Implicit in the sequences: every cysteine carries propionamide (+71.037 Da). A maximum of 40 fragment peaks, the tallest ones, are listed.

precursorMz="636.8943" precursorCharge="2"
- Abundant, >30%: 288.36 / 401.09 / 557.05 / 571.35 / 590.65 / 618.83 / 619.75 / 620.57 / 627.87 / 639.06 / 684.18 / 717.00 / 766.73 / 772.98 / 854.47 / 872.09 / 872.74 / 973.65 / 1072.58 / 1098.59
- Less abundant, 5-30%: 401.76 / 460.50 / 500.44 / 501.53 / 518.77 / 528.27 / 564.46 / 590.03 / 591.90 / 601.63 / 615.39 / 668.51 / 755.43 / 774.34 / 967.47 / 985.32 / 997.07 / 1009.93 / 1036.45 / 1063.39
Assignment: SLVTSTLAVLLR (prob. 99%)
Mods: none
Molecular formula: C57H105N15O17
Intensity explained: 40%
Cleavages seen: 8 of 11
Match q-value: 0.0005
Protein match: Iron-sulfur cluster carrier protein (CPZ25_002205, A0A4P9C4F2)
Residues: 54-65
Residues whose order the peaks leave open: S1-L2, S5-T6, V9-L10
Fragment assignments:
1072.58  y10
571.35  y5
401.09  y3 or b4
1098.59  b11
973.65  y9
872.74  y8
627.87  prec-18^2
684.18  y6
985.32  b10
755.43  b8-18
967.47  b10-18
500.44  y4

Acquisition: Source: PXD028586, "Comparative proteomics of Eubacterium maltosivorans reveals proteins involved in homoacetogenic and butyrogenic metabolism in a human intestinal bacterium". Species sampled: Eubacterium maltosivorans. Eubacterium maltosivorans, a human intestinal acetogen, was grown on lactate plus acetate, on H2/CO2, or on glucose to find proteins involved in lactate use and in the Wood-Ljungdahl pathway. Cell proteomes from each growth condition (three biological replicates each) were compared. Digestion of the proteins employed trypsin. Which instrument and fragmentation? LTQ Orbitrap and CID. Low-resolution MS/MS; allow 0.5 m/z on fragment masses.